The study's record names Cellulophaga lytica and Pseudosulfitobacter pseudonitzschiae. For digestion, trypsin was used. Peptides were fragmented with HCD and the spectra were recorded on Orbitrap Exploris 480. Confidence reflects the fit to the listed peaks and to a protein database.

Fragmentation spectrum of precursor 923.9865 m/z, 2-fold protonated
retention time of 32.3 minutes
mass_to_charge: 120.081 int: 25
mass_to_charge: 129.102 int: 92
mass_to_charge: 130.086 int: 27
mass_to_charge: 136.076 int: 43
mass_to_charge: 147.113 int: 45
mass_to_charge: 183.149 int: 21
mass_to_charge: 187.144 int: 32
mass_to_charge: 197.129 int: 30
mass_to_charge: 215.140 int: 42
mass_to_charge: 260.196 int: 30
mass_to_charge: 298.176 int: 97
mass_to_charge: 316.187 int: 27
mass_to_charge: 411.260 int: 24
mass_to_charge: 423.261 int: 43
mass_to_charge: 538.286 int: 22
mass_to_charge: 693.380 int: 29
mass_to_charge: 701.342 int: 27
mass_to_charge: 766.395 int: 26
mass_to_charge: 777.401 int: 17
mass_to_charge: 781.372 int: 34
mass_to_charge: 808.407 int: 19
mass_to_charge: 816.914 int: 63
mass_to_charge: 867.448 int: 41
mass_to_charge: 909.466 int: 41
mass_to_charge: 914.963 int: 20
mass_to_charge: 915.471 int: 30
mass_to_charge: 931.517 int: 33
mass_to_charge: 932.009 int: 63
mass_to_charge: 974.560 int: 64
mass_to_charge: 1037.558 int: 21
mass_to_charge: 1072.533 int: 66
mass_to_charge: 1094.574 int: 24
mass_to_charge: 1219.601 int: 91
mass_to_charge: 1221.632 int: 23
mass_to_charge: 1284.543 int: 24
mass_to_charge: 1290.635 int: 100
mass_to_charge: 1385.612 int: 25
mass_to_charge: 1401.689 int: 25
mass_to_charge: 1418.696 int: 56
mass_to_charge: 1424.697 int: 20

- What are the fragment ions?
  147.11 is y1 +K, 260.20 is y2 +L, 423.26 is y3 +Y, 538.29 is y4 +D, 781.37 is y6 +NE, 909.47 is y7 +K, 1072.53 is y8 +Y, 1219.60 is y9 +F, 1290.64 is y10 +A, 1418.70 is y11 +Q, 766.40 is y12++ +L, 816.91 is y13++ +T, 867.45 is y14++ +T, 215.14 is b2 +IT, 316.19 is b3 +T, 1424.70 is b12, 129.10 is y1-H2O, 130.09 is y1-NH3, 1401.69 is y11-NH3, 701.34 is y11-NH3++, 808.41 is y13-NH3++, 197.13 is b2-H2O, 298.18 is b3-H2O, 411.26 is b4-H2O, 187.14 is a2, 915.47 is precursor-NH3++, 120.08 is immonium F, 136.08 is immonium Y

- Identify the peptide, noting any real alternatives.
  ITTLQAFYKNEDYLK (0.99)

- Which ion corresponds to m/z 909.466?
  Ion: y7. m/z: 909.466. Corresponds to the last 7 residues (KNEDYLK), charge 1+.

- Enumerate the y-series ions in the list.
  y1, y2, y3, y4, y6, y7, y8, y9, y10, y11, y12, y13 and y14.